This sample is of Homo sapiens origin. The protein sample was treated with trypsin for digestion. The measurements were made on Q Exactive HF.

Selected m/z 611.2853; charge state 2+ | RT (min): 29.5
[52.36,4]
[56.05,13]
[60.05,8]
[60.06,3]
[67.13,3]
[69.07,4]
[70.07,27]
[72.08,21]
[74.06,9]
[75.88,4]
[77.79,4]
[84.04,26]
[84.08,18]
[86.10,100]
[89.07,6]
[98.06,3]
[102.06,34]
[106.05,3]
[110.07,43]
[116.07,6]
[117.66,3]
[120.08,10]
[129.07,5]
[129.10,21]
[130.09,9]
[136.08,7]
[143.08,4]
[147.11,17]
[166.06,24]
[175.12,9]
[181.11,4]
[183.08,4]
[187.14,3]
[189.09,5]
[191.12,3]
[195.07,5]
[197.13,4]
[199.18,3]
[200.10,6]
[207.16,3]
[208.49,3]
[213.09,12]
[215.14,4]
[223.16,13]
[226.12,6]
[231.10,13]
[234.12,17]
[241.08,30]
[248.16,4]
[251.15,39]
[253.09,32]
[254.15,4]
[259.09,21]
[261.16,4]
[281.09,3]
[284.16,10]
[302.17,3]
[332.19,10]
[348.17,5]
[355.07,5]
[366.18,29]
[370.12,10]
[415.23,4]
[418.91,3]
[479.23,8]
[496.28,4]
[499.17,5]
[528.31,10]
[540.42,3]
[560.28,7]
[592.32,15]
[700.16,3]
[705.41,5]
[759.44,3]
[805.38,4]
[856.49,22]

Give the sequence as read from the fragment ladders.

Precursor m/z 611.2853 at 2+ works out to 1220.556 Da neutral mass.

Take water plus a proton (19.018) as the start and read the y series from the C-terminus:
y1 147.11: +128.09 = K
y2 261.16: +114.05 = N
y3 332.19: +71.03 = A
y4 479.23: +147.04 = M(+15.99)
y5 592.32: +113.09 = L/I
y6 705.41: +113.09 = L/I
The gap from the last y ion to the whole peptide (MH+) is 516.15, which corresponds to a gap that this step does not resolve

So far the sequence reads [516.15 Da]LLM[Oxidation]ANK, with masses in place of the unread parts. Mass does not tell L from I, so L stands for either.

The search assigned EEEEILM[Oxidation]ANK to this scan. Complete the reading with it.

EEEE accounts for the 516.15 gap (calc. 516.170).
The whole peptide comes to 1220.559 Da, against 1220.556 measured.

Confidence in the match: 0.99
Peak assignments:
m/z 147.11: y1 +K
m/z 261.16: y2 +N
m/z 332.19: y3 +A
m/z 479.23: y4 +M[Oxidation]
m/z 592.32: y5 +L
m/z 705.41: y6 +I
m/z 259.09: b2 +EE
m/z 129.10: y1-H2O
m/z 130.09: y1-NH3
m/z 415.23: y4-CH4SO
m/z 241.08: b2-H2O
m/z 370.12: b3-H2O
m/z 499.17: b4-H2O
m/z 102.06: a1
m/z 231.10: a2
m/z 84.04: Imm-E-H2O
m/z 84.08: Imm-K-NH3
m/z 86.10: Imm-L/I